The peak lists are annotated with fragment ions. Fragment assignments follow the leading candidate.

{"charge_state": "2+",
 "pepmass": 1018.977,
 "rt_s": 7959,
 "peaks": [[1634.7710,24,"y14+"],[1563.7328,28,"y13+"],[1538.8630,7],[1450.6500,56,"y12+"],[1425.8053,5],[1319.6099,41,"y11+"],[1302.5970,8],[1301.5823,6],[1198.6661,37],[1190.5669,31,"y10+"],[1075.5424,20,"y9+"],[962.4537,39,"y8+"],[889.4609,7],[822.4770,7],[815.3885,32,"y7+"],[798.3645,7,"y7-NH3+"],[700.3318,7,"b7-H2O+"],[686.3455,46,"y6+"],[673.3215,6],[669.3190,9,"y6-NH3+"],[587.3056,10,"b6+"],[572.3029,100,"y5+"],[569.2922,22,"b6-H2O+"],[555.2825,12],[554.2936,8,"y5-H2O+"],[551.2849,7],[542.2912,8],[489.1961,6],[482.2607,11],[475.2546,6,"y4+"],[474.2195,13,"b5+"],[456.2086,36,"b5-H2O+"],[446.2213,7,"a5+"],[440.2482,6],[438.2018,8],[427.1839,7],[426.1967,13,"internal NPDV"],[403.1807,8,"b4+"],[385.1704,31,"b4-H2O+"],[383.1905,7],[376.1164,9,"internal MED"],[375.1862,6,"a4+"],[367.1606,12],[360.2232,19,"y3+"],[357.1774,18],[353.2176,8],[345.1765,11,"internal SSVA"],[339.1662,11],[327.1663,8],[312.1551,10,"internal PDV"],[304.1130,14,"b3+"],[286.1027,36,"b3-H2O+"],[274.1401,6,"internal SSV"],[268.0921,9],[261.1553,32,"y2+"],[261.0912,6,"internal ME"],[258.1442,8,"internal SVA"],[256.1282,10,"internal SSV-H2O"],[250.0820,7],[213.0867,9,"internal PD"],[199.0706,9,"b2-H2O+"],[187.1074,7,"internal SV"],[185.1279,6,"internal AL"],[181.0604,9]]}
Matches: {"ESSVALMEDLFENPDVNK": 0.99}
Modifications: none
Chemical formula: C87H137N21O33S
Calculated monoisotopic mass: 2035.9408 Da
Bonds covered: 14 of 17
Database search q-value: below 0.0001
Observed mass: 2035.939 Da

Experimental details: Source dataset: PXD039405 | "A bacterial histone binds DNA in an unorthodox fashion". Sample details: organism: Bdellovibrio bacteriovorus; material: cells; extract: whole cell extract; method: Q Exactive, HCD, 120 min gradient. Proteolytic enzyme: trypsin. Dissociation method: HCD.